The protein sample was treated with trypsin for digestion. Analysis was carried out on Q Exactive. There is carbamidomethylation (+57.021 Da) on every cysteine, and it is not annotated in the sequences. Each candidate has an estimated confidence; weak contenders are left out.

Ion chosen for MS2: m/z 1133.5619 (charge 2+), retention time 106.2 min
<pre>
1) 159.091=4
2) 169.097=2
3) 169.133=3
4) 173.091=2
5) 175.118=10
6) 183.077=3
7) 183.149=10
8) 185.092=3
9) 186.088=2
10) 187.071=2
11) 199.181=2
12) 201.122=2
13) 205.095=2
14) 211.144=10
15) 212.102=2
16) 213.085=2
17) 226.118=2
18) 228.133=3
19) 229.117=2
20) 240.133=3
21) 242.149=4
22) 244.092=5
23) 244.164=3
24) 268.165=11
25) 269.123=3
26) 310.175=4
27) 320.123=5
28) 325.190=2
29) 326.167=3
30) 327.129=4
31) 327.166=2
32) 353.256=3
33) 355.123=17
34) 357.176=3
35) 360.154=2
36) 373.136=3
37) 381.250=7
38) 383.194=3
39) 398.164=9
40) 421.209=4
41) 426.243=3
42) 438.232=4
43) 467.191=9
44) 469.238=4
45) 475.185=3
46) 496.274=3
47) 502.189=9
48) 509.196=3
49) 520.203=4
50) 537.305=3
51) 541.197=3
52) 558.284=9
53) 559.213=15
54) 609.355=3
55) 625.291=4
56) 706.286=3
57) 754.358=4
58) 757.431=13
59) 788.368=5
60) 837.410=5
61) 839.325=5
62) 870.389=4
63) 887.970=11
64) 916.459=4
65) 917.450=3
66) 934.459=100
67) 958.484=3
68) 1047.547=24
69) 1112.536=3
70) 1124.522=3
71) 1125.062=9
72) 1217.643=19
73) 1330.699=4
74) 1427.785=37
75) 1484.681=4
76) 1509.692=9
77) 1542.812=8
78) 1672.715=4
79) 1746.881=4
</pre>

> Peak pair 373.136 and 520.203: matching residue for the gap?
gap=147.067; residue=phenylalanine (F); residue mass=147.068

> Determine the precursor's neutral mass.
2265.109 Da, where the mass equals 2 times (m/z − 1.00728).

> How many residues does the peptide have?
Number of residues: 21.

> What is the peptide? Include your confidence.
EAGDFGFDPLGLLPGNEVQYK
Estimated probability: 90%

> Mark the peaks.
934.46,y8
1427.79,y13
1047.55,y9
1217.64,y11
355.12,b4-18
559.21,b6-18
268.17,int PLG
183.15,int PL-28
211.14,int PL
467.19,int DFGF
398.16,int PGNE
502.19,b5-18
1542.81,y14
381.25,int PLGL
320.12,int GDF
837.41,y7
244.09,int NE
839.33,b8
625.29,int PGNEVQ
421.21,y3-17
1746.88,y16
520.20,b5
310.18,y2
438.23,y3
916.46,y8-18
269.12,int PGN
228.13,int VQ
183.08,b2-18
706.29,b7-18
373.14,b4
357.18,int EVQ
537.31,y4
383.19,int DPLG
185.09,int DP-28
360.15,int FDP
229.12,int EV
213.09,int DP
201.12,int EV-28
205.10,int FG
173.09,a2